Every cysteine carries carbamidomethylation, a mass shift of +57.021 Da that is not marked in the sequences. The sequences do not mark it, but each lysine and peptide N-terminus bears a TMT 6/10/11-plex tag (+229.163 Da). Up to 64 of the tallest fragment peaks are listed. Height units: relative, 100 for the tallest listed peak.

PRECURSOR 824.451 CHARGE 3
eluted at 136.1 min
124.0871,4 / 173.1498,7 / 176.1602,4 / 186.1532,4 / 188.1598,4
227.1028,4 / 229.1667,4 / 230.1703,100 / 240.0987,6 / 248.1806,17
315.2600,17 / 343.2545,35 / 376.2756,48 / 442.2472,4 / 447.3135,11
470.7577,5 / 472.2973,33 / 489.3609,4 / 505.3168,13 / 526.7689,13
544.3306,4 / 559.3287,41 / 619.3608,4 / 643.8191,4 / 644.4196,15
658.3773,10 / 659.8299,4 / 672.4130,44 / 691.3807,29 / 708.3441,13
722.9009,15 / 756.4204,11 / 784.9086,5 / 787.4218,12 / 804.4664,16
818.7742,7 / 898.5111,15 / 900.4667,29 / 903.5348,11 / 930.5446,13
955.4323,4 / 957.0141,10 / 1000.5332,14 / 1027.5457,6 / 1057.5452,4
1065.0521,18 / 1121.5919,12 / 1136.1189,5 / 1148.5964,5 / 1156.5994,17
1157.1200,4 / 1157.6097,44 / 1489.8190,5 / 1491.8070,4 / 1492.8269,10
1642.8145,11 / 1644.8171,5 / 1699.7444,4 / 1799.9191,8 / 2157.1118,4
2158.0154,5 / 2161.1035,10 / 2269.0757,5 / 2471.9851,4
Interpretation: LESLPEEEQQRVLGEEK (near certain)
Modifications: only the fixed ones; Chemical formula: C101[13C]8H181N25[15N]2O37; Calculated mass: 2470.3321 Da; Explained intensity: 67%; Bonds covered: 12 of 16; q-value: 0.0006; Protein match: Nucleolar transcription factor 1 (UBTF, P17480); Residues: 362-378; Species: Homo sapiens; Measured neutral mass: 2470.331 Da; Stretches of unproven order: P5-E6, Q9-R11, G14-E15
Peak annotations: 227.10 [int PE], 230.17 [cleaved tag], 315.26 [a1], 343.25 [b1], 376.28 [y1], 472.30 [b2], 505.32 [y2], 559.33 [b3], 644.42 [a4], 658.38 [y9^2+], 672.41 [b4], 691.38 [y4], 722.90 [y10^2+], 784.91 [b11^2+], 787.42 [y11^2+], 804.47 [y5], 818.77 [precursor-NH3^3+], 898.51 [b6], 900.47 [y13^2+], 903.53 [y6], 957.01 [y14^2+], 1000.53 [y15^2+], 1027.55 [b7], 1065.05 [y16^2+], 1156.60 [b8], 1799.92 [y13]

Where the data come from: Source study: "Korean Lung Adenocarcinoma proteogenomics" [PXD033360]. Sampled organism(s): Homo sapiens. Conditions of this sample: material: lung tissue; clinical group: never-smoker lung adenocarcinoma without EGFR or ALK alteration; extract: tryptic peptides, high-pH reversed-phase fraction, global proteome; fraction: 10. Digestion enzyme: trypsin. MS/MS on Q Exactive, fragmentation by HCD.